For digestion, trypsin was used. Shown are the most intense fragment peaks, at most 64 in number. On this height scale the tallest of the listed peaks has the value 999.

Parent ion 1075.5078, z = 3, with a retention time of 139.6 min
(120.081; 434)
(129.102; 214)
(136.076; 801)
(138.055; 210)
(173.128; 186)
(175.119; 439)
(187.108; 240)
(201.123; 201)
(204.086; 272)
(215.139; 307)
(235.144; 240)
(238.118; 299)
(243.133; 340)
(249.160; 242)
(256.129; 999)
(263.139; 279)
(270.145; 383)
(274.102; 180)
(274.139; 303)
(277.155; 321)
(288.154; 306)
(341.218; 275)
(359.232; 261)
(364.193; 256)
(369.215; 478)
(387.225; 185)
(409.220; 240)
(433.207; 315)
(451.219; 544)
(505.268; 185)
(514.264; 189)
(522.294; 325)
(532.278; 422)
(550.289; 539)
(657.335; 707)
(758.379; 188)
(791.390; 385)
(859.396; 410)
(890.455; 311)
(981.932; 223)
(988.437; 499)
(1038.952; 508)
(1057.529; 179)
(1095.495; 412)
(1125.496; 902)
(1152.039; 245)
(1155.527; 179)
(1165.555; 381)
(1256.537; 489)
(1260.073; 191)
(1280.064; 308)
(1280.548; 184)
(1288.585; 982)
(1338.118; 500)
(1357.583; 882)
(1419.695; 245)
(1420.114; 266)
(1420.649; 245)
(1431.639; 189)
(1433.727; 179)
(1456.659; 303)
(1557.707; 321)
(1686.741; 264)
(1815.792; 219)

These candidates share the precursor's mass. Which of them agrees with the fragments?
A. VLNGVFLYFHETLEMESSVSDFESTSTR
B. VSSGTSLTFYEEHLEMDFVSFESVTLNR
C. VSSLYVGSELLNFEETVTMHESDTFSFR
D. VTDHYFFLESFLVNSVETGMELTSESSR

Answer: C
Ion types: b and y; matched: 2 for A, 3 for B, 23 for C and 2 for D.

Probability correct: 0.99
Peak identities: {"256.13": "b3-H2O", "1288.59": "y22(2+)", "1125.50": "y9", "1357.58": "y11", "136.08": "imm. Y", "657.34": "y5", "451.22": "int SSLY", "550.29": "b5", "1038.95": "y17(2+)", "1338.12": "y23(2+)", "988.44": "y8", "1256.54": "y10", "369.22": "b4-H2O", "175.12": "y1", "120.08": "imm. F", "532.28": "b5-H2O", "1095.50": "y18(2+)", "859.40": "y7", "270.15": "int SSL-H2O", "243.13": "int EL", "522.29": "a5", "1557.71": "y13", "277.16": "int LY", "1280.06": "y22-NH3(2+)", "215.14": "int EL-CO", "288.15": "int SSL", "274.14": "b3", "1456.66": "y12", "263.14": "int YV", "341.22": "int LLN", "1686.74": "y14", "359.23": "a4", "1152.04": "y19(2+)", "249.16": "int LY-CO", "409.22": "y3", "235.14": "int YV-CO", "187.11": "b2", "981.93": "y16(2+)", "1815.79": "y15", "201.12": "int SL", "1260.07": "y21(2+)", "173.13": "int SL-CO", "387.23": "b4", "274.10": "int GSE"}